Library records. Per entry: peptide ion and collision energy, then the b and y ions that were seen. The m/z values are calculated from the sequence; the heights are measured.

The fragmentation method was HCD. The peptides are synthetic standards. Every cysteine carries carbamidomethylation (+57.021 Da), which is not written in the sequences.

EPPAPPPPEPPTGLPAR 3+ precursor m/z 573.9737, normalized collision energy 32
* 404.7374 | 9999 y8++
* 808.4676 | 3957 y8
* 324.1554 | 3332 b3
* 492.2453 | 3125 b5
* 566.3115 | 2917 y11++
* 663.3643 | 2917 y13++
* 711.4148 | 2917 y7
* 912.4462 | 2917 b9
* 227.1026 | 2500 b2
* 589.2980 | 2500 b6
* 343.2088 | 2084 y3
* 686.3508 | 1666 b7
* 395.1925 | 1459 b4
* 614.3621 | 1459 y6
* 614.8379 | 1459 y12++
* 356.2110 | 1042 y7++
* 513.3143 | 1042 y5
* 175.1190 | 833 y1
* 1034.5629 | 833 y10
* 783.4036 | 625 b8
* 456.2929 | 417 y4
* 937.5101 | 417 y9
* 1131.6157 | 417 y11
* 172.1080 | 208 y3++

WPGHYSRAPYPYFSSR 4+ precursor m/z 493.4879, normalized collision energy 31
* 496.2514 | 9999 y4
* 608.2883 | 7997 b10++
* 756.3675 | 5097 y6
* 349.1830 | 4699 y3
* 659.3148 | 4099 y5
* 175.1190 | 1600 y1
* 478.2303 | 1600 b8++
* 747.3622 | 1400 y12++
* 665.8306 | 1300 y11++
* 378.6874 | 1100 y6++
* 595.6216 | 1100 y15+++
* 526.7567 | 1000 b9++
* 738.3464 | 900 b12++
* 262.1510 | 800 y2
* 844.4024 | 400 y14++
* 248.6293 | 300 y4++
* 544.2640 | 300 y9++
* 622.3146 | 300 y10++
* 656.8147 | 300 b11++

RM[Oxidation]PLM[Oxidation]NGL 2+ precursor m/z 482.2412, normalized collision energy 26
* 661.3160 | 9999 b5
* 514.2806 | 9901 b4
* 416.6938 | 8998 b7++
* 304.1438 | 7299 b2
* 832.3804 | 5097 b7
* 132.1019 | 3899 y1
* 331.1617 | 3899 b5++
* 189.1234 | 3701 y2
* 775.3589 | 3100 b6
* 257.6440 | 2900 b4++
* 388.1831 | 2800 b6++
* 303.1663 | 2500 y3
* 660.3385 | 1800 y6

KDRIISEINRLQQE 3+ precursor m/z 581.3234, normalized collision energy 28
* 733.9255 | 9999 b12++
* 797.9548 | 4899 b13++
* 669.8962 | 2400 b11++
* 787.4057 | 2400 y6
* 148.0604 | 2300 y1
* 613.3542 | 2300 b10++
* 421.7402 | 2199 b7++
* 842.4730 | 1700 b7
* 478.2822 | 1500 b8++
* 276.1190 | 1400 y2
* 313.7029 | 900 b5++
* 807.4339 | 800 y13++
* 900.4897 | 800 y7
* 626.3984 | 600 b5
* 673.3628 | 600 y5
* 357.2189 | 500 b6++
* 749.9205 | 400 y12++
* 400.2303 | 300 b3
* 513.3143 | 300 b4
* 1116.5643 | 300 y9
* 244.1292 | 200 b2
* 404.1776 | 200 y3
* 450.7485 | 200 y7++
* 535.3036 | 200 b9++
* 1029.5323 | 200 y8
* 955.5571 | 100 b8

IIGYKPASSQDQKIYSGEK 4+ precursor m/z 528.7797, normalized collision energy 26
* 629.3145 | 9999 y17+++
* 667.0092 | 3601 y18+++
* 769.3783 | 3100 y14++
* 227.1754 | 900 b2
* 555.9529 | 400 y15+++
* 476.7585 | 300 y8++
* 583.2722 | 200 y5
* 685.3333 | 200 y12++
* 696.3563 | 200 y6
* 833.4258 | 200 y15++
* 513.2546 | 100 y14+++

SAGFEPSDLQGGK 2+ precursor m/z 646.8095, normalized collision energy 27
* 801.4101 | 9999 y8
* 930.4527 | 2500 y9
* 1134.5426 | 1200 y11
* 216.0979 | 1100 b3
* 492.2089 | 1100 b5
* 401.2087 | 900 y8++
* 363.1663 | 800 b4
* 159.0764 | 700 b2
* 261.1557 | 500 y3
* 704.3574 | 400 y7
* 1077.5211 | 400 y10
* 389.2143 | 300 y4
* 502.2984 | 300 y5
* 617.3253 | 200 y6
* 465.7300 | 100 y9++
* 567.7749 | 100 y11++

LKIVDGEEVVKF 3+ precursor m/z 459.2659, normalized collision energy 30
* 294.1812 | 9999 y2
* 393.2496 | 4899 y3
* 166.0863 | 4099 y1
* 621.3607 | 3501 y5
* 492.3181 | 3401 y4
* 242.1863 | 2300 b2
* 755.4298 | 1700 b7
* 884.4724 | 1600 b8
* 454.3388 | 1400 b4
* 355.2704 | 1100 b3
* 626.3872 | 1000 b6
* 569.3657 | 900 b5
* 246.6627 | 700 y4++
* 631.8531 | 700 y11++
* 922.4517 | 500 y8
* 378.2185 | 400 b7++
* 197.1284 | 300 y3++
* 285.1865 | 300 b5++
* 807.4247 | 300 y7
* 983.5408 | 300 b9
* 1021.5201 | 300 y9
* 442.7398 | 200 b8++
* 750.4033 | 200 y6
* 541.8082 | 100 b10++